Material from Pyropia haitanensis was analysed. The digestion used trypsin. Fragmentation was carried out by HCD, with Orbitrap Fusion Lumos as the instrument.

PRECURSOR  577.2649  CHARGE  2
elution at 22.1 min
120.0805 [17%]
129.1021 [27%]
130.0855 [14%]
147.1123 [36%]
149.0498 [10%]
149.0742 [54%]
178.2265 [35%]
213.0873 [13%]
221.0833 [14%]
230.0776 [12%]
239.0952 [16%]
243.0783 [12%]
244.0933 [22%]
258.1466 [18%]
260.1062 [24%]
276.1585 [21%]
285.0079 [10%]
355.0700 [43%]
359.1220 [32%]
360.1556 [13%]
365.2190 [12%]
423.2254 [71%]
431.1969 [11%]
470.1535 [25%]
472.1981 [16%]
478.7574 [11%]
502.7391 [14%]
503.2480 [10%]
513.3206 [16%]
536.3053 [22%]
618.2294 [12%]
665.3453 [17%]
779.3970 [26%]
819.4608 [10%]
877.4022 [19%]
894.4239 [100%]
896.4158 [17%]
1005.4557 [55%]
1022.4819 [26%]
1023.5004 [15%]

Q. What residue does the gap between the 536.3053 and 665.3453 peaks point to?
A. Measured gap 129.0400 versus residue mass 129.0426: a match to glutamate (E).

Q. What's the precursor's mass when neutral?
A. 1152.515 Da; that is (m/z − 1.00728) times 2.

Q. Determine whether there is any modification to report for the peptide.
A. No, none.

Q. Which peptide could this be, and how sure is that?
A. MQDNEIFEK
Reliability: 99%

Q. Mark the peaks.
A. [(120.0805, "Imm-F"), (129.1021, "y(1)-18"), (130.0855, "y(1)-17"), (147.1123, "y(1)"), (230.0776, "int(DN)"), (243.0783, "b(2)-17"), (244.0933, "int(QD)"), (258.1466, "y(2)-18"), (260.1062, "b(2)"), (276.1585, "y(2)"), (359.1220, "int(DNE)"), (423.2254, "y(3)"), (502.7391, "y(8)-18^2+"), (536.3053, "y(4)"), (618.2294, "b(5)"), (665.3453, "y(5)"), (779.3970, "y(6)"), (877.4022, "y(7)-17"), (894.4239, "y(7)"), (1005.4557, "y(8)-17"), (1022.4819, "y(8)")]